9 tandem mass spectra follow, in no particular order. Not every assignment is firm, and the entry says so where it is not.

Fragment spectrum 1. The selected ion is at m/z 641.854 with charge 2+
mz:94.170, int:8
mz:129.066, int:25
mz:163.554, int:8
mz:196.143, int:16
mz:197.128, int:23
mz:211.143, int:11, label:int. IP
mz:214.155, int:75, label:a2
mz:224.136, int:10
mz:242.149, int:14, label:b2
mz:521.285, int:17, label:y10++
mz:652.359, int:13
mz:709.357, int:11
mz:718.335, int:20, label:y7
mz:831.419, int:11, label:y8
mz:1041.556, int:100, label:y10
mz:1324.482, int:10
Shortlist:
#1 QIPLINVN[Deamidated]GEGK (0.65)
#2 QIPLIN[Deamidated]VNGEGK (0.20)
Localization is not certain.
Source protein: DUF541 domain-containing protein (SAMN05444388_11433, A0A1M6XYU0)

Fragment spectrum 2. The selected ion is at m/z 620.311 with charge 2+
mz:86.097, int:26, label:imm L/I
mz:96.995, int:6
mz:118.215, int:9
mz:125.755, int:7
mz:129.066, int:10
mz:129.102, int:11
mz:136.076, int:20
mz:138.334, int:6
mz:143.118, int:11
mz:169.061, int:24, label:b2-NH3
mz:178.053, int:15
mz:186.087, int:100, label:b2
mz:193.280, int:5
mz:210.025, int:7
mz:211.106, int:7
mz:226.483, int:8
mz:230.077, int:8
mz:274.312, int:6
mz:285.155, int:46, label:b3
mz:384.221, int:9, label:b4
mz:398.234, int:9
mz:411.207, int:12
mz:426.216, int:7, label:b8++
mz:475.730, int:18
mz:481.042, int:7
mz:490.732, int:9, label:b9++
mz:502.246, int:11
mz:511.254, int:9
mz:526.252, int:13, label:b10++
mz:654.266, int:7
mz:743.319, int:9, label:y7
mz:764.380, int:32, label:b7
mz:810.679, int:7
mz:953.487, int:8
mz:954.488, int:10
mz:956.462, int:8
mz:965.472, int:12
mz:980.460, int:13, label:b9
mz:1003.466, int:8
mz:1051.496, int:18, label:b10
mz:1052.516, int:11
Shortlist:
#1 GQVVIDKSEAVA with an aluminium ion in place of three protons (+23.958 Da); the site is not settled (0.90)
Source protein: Large ribosomal subunit protein bL32 (rpmF, A5FM90)

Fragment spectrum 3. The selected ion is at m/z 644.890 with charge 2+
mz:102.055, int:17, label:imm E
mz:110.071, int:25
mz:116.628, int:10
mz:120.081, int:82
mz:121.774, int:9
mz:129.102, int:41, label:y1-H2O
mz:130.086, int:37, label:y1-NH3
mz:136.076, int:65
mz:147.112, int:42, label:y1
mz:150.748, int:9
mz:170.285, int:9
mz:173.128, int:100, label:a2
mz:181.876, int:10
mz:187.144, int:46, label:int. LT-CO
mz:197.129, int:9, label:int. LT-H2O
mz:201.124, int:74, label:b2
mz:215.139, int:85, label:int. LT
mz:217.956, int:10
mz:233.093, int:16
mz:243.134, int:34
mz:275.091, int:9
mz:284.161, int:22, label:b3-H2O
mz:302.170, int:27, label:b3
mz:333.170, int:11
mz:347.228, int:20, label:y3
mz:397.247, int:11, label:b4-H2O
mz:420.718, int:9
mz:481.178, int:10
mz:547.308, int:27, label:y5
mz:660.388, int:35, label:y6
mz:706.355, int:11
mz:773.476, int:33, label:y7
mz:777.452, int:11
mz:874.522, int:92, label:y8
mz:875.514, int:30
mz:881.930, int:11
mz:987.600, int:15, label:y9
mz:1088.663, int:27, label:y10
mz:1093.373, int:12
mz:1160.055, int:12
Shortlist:
#1 SLTITLLAESLK (0.99)
Formula: C58H105N13O19
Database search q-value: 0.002
Source protein: YceI-like domain-containing protein (SAMN05444388_101122, A0A1M5FVA0)

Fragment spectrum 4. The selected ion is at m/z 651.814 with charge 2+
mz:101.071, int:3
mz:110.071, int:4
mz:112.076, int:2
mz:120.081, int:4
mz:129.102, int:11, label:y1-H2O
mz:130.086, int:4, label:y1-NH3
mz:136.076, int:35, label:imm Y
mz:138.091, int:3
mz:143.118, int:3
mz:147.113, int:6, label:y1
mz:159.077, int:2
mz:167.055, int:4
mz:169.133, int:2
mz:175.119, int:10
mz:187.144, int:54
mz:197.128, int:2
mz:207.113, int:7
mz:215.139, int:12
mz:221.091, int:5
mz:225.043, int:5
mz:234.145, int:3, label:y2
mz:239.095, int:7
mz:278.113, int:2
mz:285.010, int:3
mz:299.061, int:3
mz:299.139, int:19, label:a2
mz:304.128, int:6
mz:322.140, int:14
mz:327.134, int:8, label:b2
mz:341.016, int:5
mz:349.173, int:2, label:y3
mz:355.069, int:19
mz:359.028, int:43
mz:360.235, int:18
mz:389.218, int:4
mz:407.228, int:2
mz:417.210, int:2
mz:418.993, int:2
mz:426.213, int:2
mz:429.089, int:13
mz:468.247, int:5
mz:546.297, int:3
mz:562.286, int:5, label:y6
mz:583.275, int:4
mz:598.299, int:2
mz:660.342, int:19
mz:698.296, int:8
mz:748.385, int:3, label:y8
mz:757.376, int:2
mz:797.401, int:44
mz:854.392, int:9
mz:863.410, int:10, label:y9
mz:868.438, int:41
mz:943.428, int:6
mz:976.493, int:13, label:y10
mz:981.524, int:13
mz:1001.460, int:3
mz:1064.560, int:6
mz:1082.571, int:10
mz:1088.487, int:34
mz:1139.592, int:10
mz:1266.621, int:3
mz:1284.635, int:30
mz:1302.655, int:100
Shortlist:
#1 YYIN[Deamidated]SVGGVDSK (0.90)
Formula: C58H87N13O21
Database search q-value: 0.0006
Source protein: Polysaccharide export protein (Fjoh_0353, A5FN31)

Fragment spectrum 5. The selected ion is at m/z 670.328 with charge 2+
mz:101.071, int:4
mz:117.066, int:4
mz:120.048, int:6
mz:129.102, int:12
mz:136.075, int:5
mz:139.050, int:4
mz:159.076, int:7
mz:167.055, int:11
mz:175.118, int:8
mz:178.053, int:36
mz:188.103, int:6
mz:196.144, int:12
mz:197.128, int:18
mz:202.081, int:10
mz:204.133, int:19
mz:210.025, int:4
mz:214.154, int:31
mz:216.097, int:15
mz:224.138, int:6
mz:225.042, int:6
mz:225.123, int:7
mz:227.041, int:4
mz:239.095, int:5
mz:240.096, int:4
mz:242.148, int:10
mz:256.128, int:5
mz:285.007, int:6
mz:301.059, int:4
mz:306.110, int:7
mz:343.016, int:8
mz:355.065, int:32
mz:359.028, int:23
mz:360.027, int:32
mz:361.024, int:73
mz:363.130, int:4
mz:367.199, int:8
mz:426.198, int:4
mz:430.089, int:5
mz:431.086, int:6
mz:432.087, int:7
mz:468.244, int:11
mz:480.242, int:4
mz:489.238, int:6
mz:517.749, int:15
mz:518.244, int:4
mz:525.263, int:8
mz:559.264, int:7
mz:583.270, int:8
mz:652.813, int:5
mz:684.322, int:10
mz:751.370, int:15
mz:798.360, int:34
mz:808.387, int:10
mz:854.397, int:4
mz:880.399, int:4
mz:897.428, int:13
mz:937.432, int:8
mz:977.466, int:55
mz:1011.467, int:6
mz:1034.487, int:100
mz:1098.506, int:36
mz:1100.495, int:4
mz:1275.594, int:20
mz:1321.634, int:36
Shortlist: unidentified

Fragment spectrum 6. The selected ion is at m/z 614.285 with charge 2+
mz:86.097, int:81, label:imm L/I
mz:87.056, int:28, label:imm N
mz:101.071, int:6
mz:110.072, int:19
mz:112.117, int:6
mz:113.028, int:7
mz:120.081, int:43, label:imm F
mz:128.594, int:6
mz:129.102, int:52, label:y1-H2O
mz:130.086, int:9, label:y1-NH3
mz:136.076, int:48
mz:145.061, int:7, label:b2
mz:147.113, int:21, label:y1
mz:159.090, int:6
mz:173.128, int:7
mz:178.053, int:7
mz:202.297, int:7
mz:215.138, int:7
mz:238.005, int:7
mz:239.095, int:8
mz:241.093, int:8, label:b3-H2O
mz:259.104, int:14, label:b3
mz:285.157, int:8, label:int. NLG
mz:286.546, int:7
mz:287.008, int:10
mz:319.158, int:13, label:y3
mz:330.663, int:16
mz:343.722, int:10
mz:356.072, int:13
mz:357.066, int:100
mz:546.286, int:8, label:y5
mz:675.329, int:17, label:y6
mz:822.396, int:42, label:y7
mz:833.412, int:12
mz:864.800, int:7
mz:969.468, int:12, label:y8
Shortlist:
#1 SGNFFENLGDK (0.99)
Formula: C54H78N14O19
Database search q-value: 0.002

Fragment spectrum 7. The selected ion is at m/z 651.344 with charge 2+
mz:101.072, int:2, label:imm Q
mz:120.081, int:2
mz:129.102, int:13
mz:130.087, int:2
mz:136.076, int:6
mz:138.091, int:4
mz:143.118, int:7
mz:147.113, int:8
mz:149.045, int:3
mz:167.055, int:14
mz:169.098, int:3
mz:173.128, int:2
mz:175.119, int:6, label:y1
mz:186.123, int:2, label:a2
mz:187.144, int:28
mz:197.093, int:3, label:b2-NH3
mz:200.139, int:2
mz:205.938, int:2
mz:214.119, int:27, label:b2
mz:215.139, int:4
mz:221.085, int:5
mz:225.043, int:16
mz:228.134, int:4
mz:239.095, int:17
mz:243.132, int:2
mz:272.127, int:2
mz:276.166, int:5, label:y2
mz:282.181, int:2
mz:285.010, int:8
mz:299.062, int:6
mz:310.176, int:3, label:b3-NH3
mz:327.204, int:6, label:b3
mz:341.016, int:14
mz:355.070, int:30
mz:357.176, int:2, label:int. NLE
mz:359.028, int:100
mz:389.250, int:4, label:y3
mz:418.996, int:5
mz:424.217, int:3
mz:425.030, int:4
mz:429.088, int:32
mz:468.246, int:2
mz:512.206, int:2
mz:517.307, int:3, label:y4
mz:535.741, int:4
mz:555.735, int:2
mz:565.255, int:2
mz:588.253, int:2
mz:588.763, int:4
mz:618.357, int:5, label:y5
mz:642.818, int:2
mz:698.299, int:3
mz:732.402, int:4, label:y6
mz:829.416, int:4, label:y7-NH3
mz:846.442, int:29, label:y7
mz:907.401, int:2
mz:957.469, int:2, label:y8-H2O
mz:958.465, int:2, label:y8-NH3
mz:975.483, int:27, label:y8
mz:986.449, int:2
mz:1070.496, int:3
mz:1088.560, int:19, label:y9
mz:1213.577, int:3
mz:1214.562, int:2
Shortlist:
#1 VNLENNTQITR (0.75)

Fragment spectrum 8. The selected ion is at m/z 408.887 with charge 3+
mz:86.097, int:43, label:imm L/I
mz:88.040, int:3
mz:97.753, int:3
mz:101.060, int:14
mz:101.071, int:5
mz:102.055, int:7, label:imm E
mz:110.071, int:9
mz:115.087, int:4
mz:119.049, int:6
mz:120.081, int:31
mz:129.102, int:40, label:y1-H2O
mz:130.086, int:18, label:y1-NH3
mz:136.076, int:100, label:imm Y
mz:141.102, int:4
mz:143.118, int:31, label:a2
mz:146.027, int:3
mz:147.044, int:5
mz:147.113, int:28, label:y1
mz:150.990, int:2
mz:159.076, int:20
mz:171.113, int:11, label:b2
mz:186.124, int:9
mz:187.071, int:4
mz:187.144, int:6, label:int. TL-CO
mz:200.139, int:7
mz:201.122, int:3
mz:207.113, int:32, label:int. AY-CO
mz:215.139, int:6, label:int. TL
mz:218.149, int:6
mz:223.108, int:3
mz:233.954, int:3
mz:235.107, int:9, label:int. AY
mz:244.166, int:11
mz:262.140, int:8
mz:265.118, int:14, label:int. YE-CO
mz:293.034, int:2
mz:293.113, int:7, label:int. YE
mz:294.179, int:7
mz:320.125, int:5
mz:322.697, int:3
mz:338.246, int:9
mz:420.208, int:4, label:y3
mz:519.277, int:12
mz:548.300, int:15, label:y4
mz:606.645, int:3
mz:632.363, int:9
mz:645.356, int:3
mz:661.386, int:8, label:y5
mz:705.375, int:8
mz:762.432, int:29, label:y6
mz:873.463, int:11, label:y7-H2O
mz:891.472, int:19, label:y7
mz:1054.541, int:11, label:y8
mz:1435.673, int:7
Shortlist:
#1 VAYETLKTD[Carbamidomethyl]K (0.50)
#2 VAYETLK[Carbamidomethyl]TDK (0.15)
Localization is not certain.

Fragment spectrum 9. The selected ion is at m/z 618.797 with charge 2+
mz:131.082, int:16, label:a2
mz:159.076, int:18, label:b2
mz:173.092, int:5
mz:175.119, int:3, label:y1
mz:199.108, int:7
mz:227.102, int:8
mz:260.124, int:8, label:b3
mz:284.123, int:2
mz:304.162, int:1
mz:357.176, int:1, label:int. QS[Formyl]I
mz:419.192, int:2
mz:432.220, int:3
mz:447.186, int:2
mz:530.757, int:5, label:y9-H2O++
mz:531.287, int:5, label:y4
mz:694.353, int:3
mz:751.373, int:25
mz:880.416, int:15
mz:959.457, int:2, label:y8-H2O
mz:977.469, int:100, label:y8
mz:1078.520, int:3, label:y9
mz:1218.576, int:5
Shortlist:
#1 ASTM[Oxidation]LDAQS[Formyl]IR (0.40)

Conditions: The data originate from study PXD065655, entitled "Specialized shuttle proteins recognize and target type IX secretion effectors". The analysed material came from Flavobacterium johnsoniae. Digestion protease: trypsin. MS instrument: Q Exactive Plus. Fragments with a clear isotope pattern were recalculated as singly charged ions.